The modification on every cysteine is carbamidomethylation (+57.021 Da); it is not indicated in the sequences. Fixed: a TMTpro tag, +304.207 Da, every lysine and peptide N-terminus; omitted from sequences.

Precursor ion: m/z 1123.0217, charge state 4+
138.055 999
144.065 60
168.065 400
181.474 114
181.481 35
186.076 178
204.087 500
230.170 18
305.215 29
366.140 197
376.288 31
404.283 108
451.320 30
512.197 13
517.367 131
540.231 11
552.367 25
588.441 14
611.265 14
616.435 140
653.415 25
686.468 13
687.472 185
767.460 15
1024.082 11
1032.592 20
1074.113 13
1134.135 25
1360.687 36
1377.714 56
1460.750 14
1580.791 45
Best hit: VLVAPPSEEANTTK with an N-glycan of about 2425 Da, composition not settled
Posterior probability: 0.90
Fragment matches:
451.32 → y1 +K
552.37 → y2 +T
653.42 → y3 +T
767.46 → y4 +N
1377.71 → y10
404.28 → b1 +V
517.37 → b2 +L
616.44 → b3 +V
687.47 → b4 +A
1360.69 → y10-NH3
376.29 → a1
588.44 → a3
138.06 → HexNAc fragment oxonium
144.07 → HexNAc fragment oxonium
168.07 → HexNAc-2H2O oxonium
186.08 → HexNAc-H2O oxonium
204.09 → HexNAc oxonium
366.14 → HexHexNAc oxonium
512.20 → HexHexNAcFuc oxonium
1032.59 → Y0++
1134.14 → Y1++
540.23 → PPSEE internal
611.27 → PPSEEA internal
305.22 → whole tag

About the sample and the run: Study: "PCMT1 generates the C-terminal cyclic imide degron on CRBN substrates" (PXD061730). The study covers Homo sapiens and Mus musculus. Sample conditions: run type: fraction series; material: hippocampus; tmt channels: wild type and Crbn knockout mice (4 each); fraction: 4. Protein digestion was performed with trypsin. MS/MS on Orbitrap Eclipse, fragmentation by HCD.